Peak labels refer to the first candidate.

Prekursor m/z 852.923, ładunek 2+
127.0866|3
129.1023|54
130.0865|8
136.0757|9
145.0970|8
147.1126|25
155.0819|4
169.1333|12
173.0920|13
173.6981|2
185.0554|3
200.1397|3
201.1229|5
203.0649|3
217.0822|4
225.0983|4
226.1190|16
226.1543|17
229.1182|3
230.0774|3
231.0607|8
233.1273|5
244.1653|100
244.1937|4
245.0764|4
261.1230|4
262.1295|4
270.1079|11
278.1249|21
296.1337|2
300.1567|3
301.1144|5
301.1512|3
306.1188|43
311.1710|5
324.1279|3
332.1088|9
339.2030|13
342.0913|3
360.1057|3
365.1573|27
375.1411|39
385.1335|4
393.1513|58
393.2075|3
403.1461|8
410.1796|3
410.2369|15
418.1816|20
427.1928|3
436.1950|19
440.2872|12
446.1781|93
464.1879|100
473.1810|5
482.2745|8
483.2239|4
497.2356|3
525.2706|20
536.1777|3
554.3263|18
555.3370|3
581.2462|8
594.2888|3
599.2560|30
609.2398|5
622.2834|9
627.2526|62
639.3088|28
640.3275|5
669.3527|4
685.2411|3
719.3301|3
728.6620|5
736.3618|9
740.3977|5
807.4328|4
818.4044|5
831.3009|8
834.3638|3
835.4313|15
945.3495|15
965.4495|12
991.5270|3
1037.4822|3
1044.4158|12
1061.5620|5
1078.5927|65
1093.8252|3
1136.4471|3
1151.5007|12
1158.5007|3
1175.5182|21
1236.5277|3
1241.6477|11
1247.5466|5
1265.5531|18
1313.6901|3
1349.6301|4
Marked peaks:
| m/z | ion |
|---|---|
| 147.1126 | y1 +K |
| 244.1653 | y2 +P |
| 440.2872 | y4 +PV |
| 554.3263 | y5 +N |
| 669.3527 | y6 +D |
| 740.3977 | y7 +A |
| 1078.5927 | y10 +PQI |
| 1241.6477 | y11 +Y |
| 306.1188 | b3 +(-17.03)-QGH |
| 393.1513 | b4 +S |
| 464.1879 | b5 +A |
| 627.2526 | b6 +Y |
| 965.4495 | b9 +PQI |
| 483.2239 | b9^2+ |
| 1151.5007 | b11 +AD |
| 1265.5531 | b12 +N |
| 129.1023 | y1-H2O |
| 130.0865 | y1-NH3 |
| 226.1543 | y2-H2O |
| 1061.5620 | y10-NH3 |
| 375.1411 | b4-H2O |
| 446.1781 | b5-H2O |
| 609.2398 | b6-H2O |
| 834.3638 | b8-H2O |
| 1247.5466 | b12-H2O |
| 278.1249 | a3 |
| 365.1573 | a4 |
| 436.1950 | a5 |
| 599.2560 | a6 |
| 225.0983 | HS internal |
| 226.1190 | PQ internal |
| 230.0774 | DN internal |
| 233.1273 | YP-CO internal |
| 261.1230 | YP internal |
| 296.1337 | HSA internal |
| 300.1567 | IAD internal |
| 301.1144 | ADN internal |
| 311.1710 | NPV internal |
| 339.2030 | PQI internal |
| 410.2369 | PQIA internal |
| 639.3088 | PQIADN internal |
| 136.0757 | imm Y |
Plausible peptides:
  (-17.03)-QGHSAYPQIADNPVPK: fair
  (-17.03)-QGHSAYPQLADNPVPK: speculative
I/L variants: identical fragment masses.
Precursor neutral mass: 1703.831 Da

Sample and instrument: The sample material stems from Hyphomicrobium sp. MC8b. Proteins were digested with trypsin. Spectrometer: Q Exactive HF.